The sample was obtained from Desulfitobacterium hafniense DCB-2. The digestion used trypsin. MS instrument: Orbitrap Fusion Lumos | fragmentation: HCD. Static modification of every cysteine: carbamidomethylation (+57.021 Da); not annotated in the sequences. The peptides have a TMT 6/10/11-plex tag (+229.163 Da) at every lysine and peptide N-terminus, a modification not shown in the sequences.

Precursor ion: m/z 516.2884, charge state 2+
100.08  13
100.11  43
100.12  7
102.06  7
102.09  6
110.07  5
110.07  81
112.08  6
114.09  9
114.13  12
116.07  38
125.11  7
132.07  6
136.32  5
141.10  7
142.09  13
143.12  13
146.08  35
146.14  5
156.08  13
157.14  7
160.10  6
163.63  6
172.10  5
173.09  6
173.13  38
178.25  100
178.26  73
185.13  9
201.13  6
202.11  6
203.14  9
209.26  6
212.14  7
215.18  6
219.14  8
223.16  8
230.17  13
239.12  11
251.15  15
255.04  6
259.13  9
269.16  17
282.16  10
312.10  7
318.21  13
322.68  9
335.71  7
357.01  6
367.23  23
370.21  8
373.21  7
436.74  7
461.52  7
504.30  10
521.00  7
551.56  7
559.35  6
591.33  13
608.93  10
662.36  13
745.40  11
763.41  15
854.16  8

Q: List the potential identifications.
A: HHSATHL [highly likely, 95%]

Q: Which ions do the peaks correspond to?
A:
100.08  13 ?
100.11  43 ?
100.12  7 ?
102.06  7 ?
102.09  6 ?
110.07  5 ?
110.07  81 Imm-H
112.08  6 ?
114.09  9 y1-H2O
114.13  12 ?
116.07  38 ?
125.11  7 ?
132.07  6 ?
136.32  5 ?
141.10  7 ?
142.09  13 ?
143.12  13 ?
146.08  35 ?
146.14  5 ?
156.08  13 ?
157.14  7 ?
160.10  6 ?
163.63  6 ?
172.10  5 ?
173.09  6 ?
173.13  38 ?
178.25  100 ?
178.26  73 ?
185.13  9 ?
201.13  6 ?
202.11  6 ?
203.14  9 ?
209.26  6 ?
212.14  7 ?
215.18  6 ?
219.14  8 ?
223.16  8 ?
230.17  13 cleaved tag
239.12  11 ?
251.15  15 y2-H2O
255.04  6 ?
259.13  9 ?
269.16  17 y2
282.16  10 ?
312.10  7 ?
318.21  13 ?
322.68  9 b4-H2O 2+
335.71  7 ?
357.01  6 ?
367.23  23 b1
370.21  8 y3
373.21  7 b5-H2O 2+
436.74  7 ?
461.52  7 ?
504.30  10 b2
521.00  7 ?
551.56  7 ?
559.35  6 ?
591.33  13 b3
608.93  10 ?
662.36  13 b4
745.40  11 b5-H2O
763.41  15 b5
854.16  8 ?

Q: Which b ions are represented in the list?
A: b1, b2, b3, b4 and b5.

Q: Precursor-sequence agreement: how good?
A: The error is +10.8 ppm relative to the theoretical m/z of 516.2828.

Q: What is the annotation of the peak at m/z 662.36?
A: The annotation at m/z 662.36 is b4, which stands for the first 4 residues (HHSA), charge 1+.